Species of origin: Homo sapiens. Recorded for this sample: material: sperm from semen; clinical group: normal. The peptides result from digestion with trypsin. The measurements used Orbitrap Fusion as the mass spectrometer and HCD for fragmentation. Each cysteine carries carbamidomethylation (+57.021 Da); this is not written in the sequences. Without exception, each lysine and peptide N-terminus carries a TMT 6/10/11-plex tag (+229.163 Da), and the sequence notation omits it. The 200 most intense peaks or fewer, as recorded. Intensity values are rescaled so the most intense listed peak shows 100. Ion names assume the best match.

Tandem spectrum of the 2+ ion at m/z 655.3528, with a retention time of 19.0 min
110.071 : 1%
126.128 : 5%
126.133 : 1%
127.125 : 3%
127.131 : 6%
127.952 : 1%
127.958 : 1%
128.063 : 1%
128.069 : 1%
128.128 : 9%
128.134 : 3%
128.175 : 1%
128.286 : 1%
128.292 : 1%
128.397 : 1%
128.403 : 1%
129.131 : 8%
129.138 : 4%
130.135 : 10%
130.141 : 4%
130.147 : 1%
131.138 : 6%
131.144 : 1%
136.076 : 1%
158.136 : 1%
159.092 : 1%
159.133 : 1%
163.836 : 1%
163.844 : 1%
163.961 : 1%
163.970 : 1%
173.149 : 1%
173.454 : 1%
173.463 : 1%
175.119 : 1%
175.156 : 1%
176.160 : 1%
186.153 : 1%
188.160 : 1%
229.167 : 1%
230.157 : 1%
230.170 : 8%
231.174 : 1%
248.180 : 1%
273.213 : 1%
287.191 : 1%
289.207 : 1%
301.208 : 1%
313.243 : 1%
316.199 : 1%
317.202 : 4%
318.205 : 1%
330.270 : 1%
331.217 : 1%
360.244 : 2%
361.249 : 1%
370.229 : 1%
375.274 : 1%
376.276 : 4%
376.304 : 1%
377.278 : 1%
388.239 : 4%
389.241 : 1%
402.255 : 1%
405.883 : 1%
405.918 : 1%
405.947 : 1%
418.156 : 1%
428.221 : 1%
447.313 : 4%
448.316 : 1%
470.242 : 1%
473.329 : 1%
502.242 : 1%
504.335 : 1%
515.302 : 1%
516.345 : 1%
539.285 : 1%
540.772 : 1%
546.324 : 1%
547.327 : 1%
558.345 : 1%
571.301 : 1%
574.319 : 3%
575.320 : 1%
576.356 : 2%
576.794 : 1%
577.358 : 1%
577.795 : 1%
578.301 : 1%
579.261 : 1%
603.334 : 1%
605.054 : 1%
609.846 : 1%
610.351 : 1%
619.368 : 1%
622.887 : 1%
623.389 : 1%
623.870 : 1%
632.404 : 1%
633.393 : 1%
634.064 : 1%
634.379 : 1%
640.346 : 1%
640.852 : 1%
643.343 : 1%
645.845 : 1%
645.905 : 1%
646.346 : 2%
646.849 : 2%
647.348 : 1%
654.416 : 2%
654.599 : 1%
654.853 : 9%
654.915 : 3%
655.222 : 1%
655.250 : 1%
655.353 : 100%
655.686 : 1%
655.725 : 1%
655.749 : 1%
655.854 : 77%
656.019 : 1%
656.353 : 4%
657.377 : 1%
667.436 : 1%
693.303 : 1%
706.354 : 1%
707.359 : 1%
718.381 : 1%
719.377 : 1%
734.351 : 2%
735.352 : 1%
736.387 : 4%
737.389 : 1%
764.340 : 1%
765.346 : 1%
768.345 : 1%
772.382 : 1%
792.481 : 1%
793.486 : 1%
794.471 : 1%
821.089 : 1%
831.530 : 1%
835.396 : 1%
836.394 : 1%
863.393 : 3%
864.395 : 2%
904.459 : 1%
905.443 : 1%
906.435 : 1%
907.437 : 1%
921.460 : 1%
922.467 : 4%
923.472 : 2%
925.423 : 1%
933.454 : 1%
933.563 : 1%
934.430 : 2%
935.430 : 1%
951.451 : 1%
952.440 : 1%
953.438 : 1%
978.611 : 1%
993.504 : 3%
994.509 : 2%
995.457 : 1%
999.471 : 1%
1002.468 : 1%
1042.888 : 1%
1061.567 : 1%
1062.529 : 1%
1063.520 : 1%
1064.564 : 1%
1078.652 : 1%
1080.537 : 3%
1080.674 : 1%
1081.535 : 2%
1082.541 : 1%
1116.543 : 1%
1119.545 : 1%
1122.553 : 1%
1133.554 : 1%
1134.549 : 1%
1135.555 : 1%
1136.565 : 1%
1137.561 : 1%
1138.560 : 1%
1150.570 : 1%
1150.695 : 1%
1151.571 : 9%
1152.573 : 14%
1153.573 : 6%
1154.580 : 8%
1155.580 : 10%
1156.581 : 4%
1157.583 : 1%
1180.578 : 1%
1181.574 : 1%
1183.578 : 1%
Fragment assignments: 126.13 = reporter | 126.13 = reporter | 127.13 = reporter | 127.13 = reporter | 128.13 = reporter | 128.13 = reporter | 129.13 = reporter | 129.14 = reporter | 130.14 = reporter | 130.14 = reporter | 130.15 = reporter | 131.14 = reporter | 131.14 = reporter | 159.09 = imm. W | 230.17 = cleaved tag | 231.17 = cleaved tag 13C | 289.21 = a(1) | 317.20 = b(1) | 318.21 = b(1) 13C | 360.24 = a(2) | 361.25 = a(2) 13C | 370.23 = b(2)-H2O | 376.28 = y(1) | 377.28 = y(1) 13C | 388.24 = b(2) | 389.24 = b(2) 13C | 418.16 = AWC internal | 447.31 = y(2) | 448.32 = y(2) 13C | 546.32 = a(3) | 547.33 = a(3) 13C | 558.35 = y(3)-H2O | 574.32 = b(3) | 575.32 = b(3) 13C | 576.36 = y(3) | 577.36 = y(3) 13C | 646.35 = prec-H2O²⁺ | 646.85 = prec-H2O²⁺ 13C | 647.35 = prec-H2O²⁺ 13C2 | 655.35 = prec²⁺ | 706.35 = a(4) | 707.36 = a(4) 13C | 718.38 = y(4)-H2O | 734.35 = b(4) | 735.35 = b(4) 13C | 736.39 = y(4) | 737.39 = y(4) 13C | 835.40 = a(5) | 836.39 = a(5) 13C | 863.39 = b(5) | 864.40 = b(5) 13C | 904.46 = y(5)-H2O | 905.44 = y(5)-NH3 | 906.44 = a(6) | 907.44 = a(6) 13C | 922.47 = y(5) | 923.47 = y(5) 13C | 934.43 = b(6) | 935.43 = b(6) 13C | 993.50 = y(6) | 994.51 = y(6) 13C
Likeliest peptide: SAWCEAK
Estimated probability: 0.99
PTMs: only the fixed ones
Chemical formula: C52[13C]8H94N12[15N]2O16S
Precursor mass error: +0.6 ppm
Share of listed intensity explained: 56%
Source protein: Neuroblastoma suppressor of tumorigenicity 1 (NBL1, P41271)
Position in protein: 32-38